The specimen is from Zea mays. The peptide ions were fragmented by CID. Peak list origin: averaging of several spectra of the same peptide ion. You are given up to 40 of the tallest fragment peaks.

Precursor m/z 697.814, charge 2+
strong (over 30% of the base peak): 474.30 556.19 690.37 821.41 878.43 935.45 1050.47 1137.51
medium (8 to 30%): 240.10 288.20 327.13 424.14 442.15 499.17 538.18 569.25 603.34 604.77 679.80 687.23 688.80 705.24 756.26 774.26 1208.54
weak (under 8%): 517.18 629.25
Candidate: EGASDGGMSESVIR, 99%
Modified residues: none; Elemental formula: C54H91N17O24S; Share of listed intensity explained: 91%
Peak labels:
- y6+, 690.37
- y9+, 935.45
- y8+, 878.43
- y10+, 1050.47
- y11+, 1137.51
- y4+, 474.30
- b7-H2O+, 556.19
- y7+, 821.41
- y5+, 603.34
- b4-H2O+, 327.13
- b8-H2O+, 687.23
- b3-H2O+, 240.10
- parent-H2O++, 688.80
- b5-H2O+, 442.15
- y2+, 288.20
- y12++, 604.77
- b6-H2O+, 499.17
- y11++, 569.25
- b8+, 705.24
- b9-H2O+, 774.26
- y12+, 1208.54
- b6+, 517.18